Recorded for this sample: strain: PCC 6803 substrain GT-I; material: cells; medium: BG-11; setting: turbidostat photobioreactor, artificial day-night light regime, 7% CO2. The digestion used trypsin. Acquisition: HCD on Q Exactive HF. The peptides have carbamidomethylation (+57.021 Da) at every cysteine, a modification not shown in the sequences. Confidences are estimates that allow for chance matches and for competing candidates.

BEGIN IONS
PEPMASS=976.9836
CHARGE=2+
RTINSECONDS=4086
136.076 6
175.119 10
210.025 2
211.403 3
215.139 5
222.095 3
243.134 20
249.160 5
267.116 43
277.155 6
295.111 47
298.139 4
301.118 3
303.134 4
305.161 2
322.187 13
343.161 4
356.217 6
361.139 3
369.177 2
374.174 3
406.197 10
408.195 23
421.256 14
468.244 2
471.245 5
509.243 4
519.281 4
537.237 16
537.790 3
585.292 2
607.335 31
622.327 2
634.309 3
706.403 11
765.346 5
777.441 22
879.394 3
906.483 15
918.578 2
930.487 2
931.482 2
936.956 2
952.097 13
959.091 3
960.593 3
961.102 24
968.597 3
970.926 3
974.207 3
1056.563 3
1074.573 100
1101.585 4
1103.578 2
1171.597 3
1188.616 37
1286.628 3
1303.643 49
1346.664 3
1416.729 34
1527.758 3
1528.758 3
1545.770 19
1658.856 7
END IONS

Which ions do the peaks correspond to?
mz,ion
175.12,y1 +R
322.19,y2 +F
421.26,y3 +V
607.34,y4 +W
706.40,y5 +V
777.44,y6 +A
906.48,y7 +E
1074.57,y9 +PA
537.79,y9(2+)
1188.62,y10 +N
1303.64,y11 +D
1416.73,y12 +L
1545.77,y13 +E
1658.86,y14 +L
295.11,b2 +MY
408.20,b3 +L
537.24,b4 +E
765.35,b6 +LD
879.39,b7 +N
305.16,y2-NH3
1056.56,y9-H2O
1171.60,y10-NH3
1527.76,y13-H2O
267.12,a2
509.24,a4
215.14,internal LE-CO
243.13,internal LE
249.16,internal YL-CO
277.16,internal YL
298.14,internal PAE
343.16,internal LDN
356.22,internal LEL
369.18,internal PAEA
406.20,internal YLE
468.24,internal PAEAV
471.25,internal LELD
519.28,internal YLEL
136.08,Y immonium
1528.76,y13-H2O iso1

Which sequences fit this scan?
{"MYLELDNPAEAVWVFR": 0.99}